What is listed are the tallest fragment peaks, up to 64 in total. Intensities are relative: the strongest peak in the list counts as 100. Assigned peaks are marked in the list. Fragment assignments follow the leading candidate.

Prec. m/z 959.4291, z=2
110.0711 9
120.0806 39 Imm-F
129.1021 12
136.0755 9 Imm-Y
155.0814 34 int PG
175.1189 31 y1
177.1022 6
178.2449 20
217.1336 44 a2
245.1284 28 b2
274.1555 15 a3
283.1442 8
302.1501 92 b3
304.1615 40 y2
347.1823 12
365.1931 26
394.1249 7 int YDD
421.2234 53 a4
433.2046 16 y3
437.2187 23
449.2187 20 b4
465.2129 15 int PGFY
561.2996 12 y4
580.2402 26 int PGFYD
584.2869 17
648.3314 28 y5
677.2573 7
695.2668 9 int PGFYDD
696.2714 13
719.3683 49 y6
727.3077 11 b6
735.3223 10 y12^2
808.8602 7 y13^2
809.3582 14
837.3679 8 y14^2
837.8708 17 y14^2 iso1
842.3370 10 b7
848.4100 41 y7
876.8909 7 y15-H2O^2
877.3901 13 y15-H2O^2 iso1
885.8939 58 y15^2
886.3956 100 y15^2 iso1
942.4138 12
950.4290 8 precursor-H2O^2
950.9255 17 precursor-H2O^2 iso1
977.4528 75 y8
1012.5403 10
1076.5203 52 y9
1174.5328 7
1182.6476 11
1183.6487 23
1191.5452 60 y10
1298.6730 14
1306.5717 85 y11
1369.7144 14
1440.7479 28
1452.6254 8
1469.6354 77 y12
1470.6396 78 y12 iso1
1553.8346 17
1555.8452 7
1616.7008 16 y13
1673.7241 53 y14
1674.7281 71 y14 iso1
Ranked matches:
1. FPGFYDDVEEASKEER (confidence 99%)
Chemical formula: C85H120N20O31
Calculated monoisotopic mass: 1916.8428 Da
Error: +0.4 ppm
Intensity explained: 82%
Precursor neutral mass: 1916.844 Da
Residues whose order the peaks leave open: none

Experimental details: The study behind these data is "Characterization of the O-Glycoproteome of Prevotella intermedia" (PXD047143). The sample material stems from Prevotella intermedia ATCC 25611 = DSM 20706. Digest: trypsin. Instrument | Orbitrap Fusion Lumos.